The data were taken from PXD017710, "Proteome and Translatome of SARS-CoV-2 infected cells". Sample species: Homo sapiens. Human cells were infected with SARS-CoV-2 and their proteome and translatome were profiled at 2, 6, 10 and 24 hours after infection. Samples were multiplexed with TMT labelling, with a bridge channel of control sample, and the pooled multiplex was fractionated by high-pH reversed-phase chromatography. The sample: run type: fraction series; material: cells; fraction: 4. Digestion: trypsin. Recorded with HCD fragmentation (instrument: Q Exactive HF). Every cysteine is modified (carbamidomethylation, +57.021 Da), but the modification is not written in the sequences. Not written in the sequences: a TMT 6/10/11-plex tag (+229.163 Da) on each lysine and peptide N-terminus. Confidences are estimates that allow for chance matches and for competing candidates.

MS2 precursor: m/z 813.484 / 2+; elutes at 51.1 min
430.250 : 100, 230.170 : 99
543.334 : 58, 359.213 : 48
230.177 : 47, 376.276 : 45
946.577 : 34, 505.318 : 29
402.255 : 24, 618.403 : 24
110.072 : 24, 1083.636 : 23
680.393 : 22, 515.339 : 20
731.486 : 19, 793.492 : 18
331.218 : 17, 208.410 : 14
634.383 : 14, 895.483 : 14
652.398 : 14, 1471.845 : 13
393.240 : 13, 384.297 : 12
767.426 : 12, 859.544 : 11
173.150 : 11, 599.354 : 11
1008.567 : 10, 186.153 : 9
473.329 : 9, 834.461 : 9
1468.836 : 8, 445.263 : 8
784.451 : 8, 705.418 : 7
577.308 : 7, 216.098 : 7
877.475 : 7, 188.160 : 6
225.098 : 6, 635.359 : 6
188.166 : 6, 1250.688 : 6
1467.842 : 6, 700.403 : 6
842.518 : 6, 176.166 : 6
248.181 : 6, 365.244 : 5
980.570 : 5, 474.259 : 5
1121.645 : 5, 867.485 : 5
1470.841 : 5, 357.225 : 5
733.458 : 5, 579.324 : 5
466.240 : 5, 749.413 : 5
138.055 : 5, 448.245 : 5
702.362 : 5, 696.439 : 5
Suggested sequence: EAIHSQLLEK (confidence 0.99)
Chemical formula: C67[13C]8H126N16[15N]2O21
Monoisotopic mass: 1624.9554 Da
Share of listed intensity explained: 71%
Backbone bonds with an ion: 9 of 9
Source protein: Prefoldin subunit 1 (PFDN1, O60925)
Protein positions: 74-83
Neutral mass: 1624.953 Da
Assignments:
- 376.276: y1+
- 505.318: y2+
- 618.403: y3+
- 731.486: y4+
- 859.544: y5+
- 946.577: y6+
- 1083.636: y7+
- 634.383: y9++
- 359.213: b1+
- 430.250: b2+
- 543.334: b3+
- 680.393: b4+
- 767.426: b5+
- 895.483: b6+
- 448.245: b6++
- 1008.567: b7+
- 1121.645: b8+
- 1250.688: b9+
- 842.518: y5-NH3+
- 749.413: b5-H2O+
- 877.475: b6-H2O+
- 331.218: a1+
- 402.255: a2+
- 515.339: a3+
- 652.398: a4+
- 867.485: a6+
- 980.570: a7+
- 216.098: internal SQ
- 225.098: internal HS
- 466.240: internal IHSQ
- 110.072: H immonium
- 230.170: whole tag